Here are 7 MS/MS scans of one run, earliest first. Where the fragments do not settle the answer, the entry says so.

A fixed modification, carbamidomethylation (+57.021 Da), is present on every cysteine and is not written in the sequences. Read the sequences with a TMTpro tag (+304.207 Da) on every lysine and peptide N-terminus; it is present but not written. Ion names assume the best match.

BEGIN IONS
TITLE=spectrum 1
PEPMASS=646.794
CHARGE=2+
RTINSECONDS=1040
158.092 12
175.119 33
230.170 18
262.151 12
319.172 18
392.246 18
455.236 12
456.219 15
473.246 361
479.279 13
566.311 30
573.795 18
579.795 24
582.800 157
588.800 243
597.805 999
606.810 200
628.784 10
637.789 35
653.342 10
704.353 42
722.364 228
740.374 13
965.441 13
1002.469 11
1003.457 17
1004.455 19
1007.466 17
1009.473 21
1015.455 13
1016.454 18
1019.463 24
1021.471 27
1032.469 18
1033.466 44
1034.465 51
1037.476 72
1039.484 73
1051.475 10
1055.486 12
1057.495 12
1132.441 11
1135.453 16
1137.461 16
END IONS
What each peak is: 597.805 is prec-98^2, 473.246 is y5, 722.364 is b5-98, 637.789 is prec-18^2, 175.119 is y1, 566.311 is b3, 319.172 is y3, 392.246 is b1, 456.219 is y5-17, 479.279 is b2, 455.236 is y5-18, 158.092 is y1-17, 262.151 is y2, 653.342 is b4
Sequence: SSSSS(+79.97)PGGSR
Reliability: firm
Alternatives: none found

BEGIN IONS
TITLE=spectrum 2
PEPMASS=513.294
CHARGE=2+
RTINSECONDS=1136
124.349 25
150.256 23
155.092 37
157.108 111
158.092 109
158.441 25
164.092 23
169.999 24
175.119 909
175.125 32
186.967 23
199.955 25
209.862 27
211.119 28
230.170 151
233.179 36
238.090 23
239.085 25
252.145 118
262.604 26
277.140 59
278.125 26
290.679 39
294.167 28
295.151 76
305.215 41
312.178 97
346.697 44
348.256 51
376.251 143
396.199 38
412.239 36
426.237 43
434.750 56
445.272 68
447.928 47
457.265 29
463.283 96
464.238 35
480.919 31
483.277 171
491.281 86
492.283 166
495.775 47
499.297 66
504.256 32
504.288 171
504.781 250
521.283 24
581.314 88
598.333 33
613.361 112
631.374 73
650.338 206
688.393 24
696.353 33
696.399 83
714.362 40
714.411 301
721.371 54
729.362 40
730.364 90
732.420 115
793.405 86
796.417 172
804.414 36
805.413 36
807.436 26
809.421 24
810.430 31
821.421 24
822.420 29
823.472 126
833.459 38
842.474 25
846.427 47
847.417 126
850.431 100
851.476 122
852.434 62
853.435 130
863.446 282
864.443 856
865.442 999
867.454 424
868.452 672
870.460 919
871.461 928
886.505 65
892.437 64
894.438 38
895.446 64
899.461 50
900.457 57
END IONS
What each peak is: -
Sequence: no peptide assigned

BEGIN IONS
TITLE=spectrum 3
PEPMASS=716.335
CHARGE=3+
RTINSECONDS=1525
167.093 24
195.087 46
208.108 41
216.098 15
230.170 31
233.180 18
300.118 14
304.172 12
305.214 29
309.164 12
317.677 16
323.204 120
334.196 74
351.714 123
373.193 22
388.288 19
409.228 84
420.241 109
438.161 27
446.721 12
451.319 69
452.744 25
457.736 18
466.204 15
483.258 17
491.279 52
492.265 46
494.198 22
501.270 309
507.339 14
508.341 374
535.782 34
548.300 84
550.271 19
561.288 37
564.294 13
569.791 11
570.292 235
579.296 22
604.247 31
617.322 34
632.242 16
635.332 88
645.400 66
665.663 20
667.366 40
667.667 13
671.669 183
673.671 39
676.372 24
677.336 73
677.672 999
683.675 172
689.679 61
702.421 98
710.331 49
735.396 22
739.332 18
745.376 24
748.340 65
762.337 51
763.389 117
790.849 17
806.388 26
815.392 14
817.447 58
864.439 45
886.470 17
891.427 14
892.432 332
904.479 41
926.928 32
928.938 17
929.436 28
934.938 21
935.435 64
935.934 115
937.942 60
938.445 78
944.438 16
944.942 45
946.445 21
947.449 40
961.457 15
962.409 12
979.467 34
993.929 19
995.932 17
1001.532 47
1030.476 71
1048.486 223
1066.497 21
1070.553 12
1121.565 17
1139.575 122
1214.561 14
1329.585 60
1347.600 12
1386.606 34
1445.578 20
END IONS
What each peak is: 508.341 is y2, 892.432 is b6, 1048.486 is b8-18, 683.675 is prec-98^3, 351.714 is y4^2, 323.204 is y3^2, 763.389 is b5, 420.241 is b1, 702.421 is y4, 635.332 is b4, 548.300 is b3, 409.228 is y5^2, 451.319 is y1, 645.400 is y3, 817.447 is y5, 491.279 is b2, 710.331 is prec-18^3, 492.265 is y7-98^2, 864.439 is a6, 617.322 is b4-18, 979.467 is b7, 535.782 is y8-98^2, 305.214 is cleaved tag, 745.376 is b5-18, 579.296 is y9-98^2, 735.396 is a5, 1066.497 is b8, 1445.578 is b11, 886.470 is y6-98, 961.457 is b7-18, 216.098 is internal-AGS, 815.392 is y14-98^2, 1347.600 is b11-98, 1070.553 is y8-98
Sequence: DAGSQESSPS(+79.97)N(+0.98)GHGK
Reliability: good
Alternatives: none found

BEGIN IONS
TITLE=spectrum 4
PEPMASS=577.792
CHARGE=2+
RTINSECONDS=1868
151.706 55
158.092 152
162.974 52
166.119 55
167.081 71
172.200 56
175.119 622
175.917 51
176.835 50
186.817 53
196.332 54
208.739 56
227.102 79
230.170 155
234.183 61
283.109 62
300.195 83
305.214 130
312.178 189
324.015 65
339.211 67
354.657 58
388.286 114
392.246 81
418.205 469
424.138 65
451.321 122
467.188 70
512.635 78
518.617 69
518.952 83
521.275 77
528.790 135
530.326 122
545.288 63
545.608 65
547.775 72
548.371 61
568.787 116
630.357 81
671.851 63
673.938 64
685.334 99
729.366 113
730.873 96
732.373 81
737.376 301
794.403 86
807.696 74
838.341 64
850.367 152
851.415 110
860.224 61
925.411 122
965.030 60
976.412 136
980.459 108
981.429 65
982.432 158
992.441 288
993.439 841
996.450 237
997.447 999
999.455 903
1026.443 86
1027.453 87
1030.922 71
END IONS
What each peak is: 175.119 is y1, 418.205 is y4, 737.376 is b4, 158.092 is y1-17, 305.214 is cleaved tag, 568.787 is prec-18^2, 851.415 is b6, 980.459 is b7, 794.403 is b5, 392.246 is b1
Sequence: SFS(-18.01)EGGER
Reliability: fair
Alternatives: SFSE(-18.01)GGER - speculative
Same sequence; the site is what is uncertain.

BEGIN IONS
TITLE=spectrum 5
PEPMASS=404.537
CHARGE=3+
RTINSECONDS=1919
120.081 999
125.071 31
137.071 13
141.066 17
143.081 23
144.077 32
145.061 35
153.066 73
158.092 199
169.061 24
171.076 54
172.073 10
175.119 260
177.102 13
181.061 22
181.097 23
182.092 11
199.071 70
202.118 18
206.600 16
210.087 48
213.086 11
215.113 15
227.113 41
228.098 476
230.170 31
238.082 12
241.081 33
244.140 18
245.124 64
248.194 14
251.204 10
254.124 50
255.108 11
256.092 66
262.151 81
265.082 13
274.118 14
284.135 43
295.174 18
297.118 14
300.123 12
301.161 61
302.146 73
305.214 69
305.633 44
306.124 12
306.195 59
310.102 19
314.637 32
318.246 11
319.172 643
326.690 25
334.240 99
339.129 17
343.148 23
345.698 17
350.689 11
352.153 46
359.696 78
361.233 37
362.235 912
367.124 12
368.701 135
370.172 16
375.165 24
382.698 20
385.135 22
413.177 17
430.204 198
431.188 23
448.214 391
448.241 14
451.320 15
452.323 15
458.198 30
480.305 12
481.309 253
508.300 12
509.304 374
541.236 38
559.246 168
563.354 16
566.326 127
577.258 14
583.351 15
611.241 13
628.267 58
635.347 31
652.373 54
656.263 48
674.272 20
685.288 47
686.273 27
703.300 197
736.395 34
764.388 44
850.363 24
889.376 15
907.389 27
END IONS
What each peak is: 120.081 is F immonium, 362.235 is b1, 319.172 is y3, 448.214 is y4, 509.304 is b2, 175.119 is y1, 481.309 is a2, 158.092 is y1-17, 430.204 is y4-18, 703.300 is y7, 559.246 is y5-18, 566.326 is b3, 334.240 is a1, 262.151 is y2, 302.146 is y3-17, 199.071 is internal-S(-18.01)E, 305.214 is cleaved tag, 256.092 is internal-GS(-18.01)E, 245.124 is y2-17, 301.161 is y3-18, 628.267 is y6-18, 171.076 is internal-S(-18.01)E-28, 685.288 is y7-18, 352.153 is y7^2, 764.388 is b5, 145.061 is internal-GS, 736.395 is a5, 314.637 is y6-18^2, 635.347 is b4, 686.273 is y7-17, 850.363 is y8, 343.148 is y7-18^2, 431.188 is y4-17, 181.061 is internal-S(-18.01)E-18, 385.135 is internal-GS(-18.01)EE, 244.140 is y2-18, 274.118 is internal-FGS(-18.01), 577.258 is y5, 238.082 is internal-GS(-18.01)E-18
Sequence: GFGS(-18.01)EEGSR
Reliability: fair
Alternatives: GFGSE(-18.01)EGSR - speculative
Same sequence; the site is what is uncertain.

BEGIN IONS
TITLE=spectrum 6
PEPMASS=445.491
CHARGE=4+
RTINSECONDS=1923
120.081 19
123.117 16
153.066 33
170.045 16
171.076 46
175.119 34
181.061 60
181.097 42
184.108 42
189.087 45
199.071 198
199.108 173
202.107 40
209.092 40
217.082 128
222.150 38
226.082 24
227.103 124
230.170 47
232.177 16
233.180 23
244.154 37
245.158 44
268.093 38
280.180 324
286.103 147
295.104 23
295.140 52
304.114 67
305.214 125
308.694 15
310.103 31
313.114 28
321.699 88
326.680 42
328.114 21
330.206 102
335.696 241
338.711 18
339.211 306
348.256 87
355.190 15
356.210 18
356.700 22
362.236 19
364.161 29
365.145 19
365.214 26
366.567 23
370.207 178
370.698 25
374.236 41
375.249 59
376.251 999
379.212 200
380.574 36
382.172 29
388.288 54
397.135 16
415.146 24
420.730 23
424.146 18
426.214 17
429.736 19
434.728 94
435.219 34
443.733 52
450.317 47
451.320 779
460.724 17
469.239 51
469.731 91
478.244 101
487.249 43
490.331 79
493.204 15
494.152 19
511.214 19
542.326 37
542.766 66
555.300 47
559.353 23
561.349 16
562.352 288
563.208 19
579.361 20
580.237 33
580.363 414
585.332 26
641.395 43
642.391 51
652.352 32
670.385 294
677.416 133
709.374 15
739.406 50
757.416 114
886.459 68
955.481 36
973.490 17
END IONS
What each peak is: 376.251 is b1, 451.320 is y1, 580.363 is y2, 339.211 is y3^2, 670.385 is b4, 562.352 is y2-18, 199.071 is internal-SE-18, 199.108 is internal-EP-28, 286.103 is internal-SES-18, 677.416 is y3, 217.082 is internal-SE, 305.214 is cleaved tag, 227.103 is internal-EP, 757.416 is b5, 330.206 is y3-18^2, 348.256 is a1, 886.459 is b6, 304.114 is internal-SES, 295.140 is internal-PS(-18.01)Q, 642.391 is a4, 739.406 is b5-18, 189.087 is internal-SE-28, 209.092 is internal-EP-18, 542.326 is b3, 955.481 is b7-18, 382.172 is internal-PS(-18.01)QS, 511.214 is internal-PS(-18.01)QSE, 973.490 is b7
Sequence: APS(-18.01)QSESEPEK
Reliability: good
Alternatives: none found

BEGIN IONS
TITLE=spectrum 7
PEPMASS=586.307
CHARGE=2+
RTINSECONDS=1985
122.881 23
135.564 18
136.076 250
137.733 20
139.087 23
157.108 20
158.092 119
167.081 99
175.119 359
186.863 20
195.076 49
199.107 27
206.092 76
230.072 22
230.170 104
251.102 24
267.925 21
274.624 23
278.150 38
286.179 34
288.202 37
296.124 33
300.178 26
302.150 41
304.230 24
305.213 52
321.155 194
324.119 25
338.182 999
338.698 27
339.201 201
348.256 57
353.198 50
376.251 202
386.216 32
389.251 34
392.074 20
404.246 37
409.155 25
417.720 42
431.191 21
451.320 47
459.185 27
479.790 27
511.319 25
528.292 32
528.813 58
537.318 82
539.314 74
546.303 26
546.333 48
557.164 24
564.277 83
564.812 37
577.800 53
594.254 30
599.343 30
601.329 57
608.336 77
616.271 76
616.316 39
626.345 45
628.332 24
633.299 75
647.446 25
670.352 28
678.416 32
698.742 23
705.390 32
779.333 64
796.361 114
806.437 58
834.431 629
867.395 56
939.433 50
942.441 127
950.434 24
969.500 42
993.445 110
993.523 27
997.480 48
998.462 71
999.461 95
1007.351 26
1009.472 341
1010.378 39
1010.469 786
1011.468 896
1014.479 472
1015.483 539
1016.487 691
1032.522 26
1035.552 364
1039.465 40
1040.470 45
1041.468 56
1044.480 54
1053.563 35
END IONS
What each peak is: 338.182 is y2, 834.431 is b5, 175.119 is y1, 136.076 is Y immonium, 376.251 is b1, 321.155 is y2-17, 158.092 is y1-17, 796.361 is y6, 564.277 is y4, 608.336 is b3, 616.271 is y5-17, 633.299 is y5, 539.314 is b2, 779.333 is y6-17, 806.437 is a5, 348.256 is a1, 305.213 is cleaved tag, 296.124 is internal-S(-18.01)PE, 705.390 is b4, 459.185 is internal-YS(-18.01)PE, 511.319 is a2, 157.108 is y1-18
Sequence: AYS(-18.01)PEYR
Reliability: good
Alternatives: none found

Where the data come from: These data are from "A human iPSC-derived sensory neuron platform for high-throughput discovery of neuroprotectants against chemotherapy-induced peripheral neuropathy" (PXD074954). Taxonomy: Homo sapiens. Sample details: run type: fraction series; extract: Fe-NTA phosphopeptide enrichment; fraction: 19. Proteolysis: trypsin. Recorded with HCD fragmentation (instrument: Orbitrap Ascend).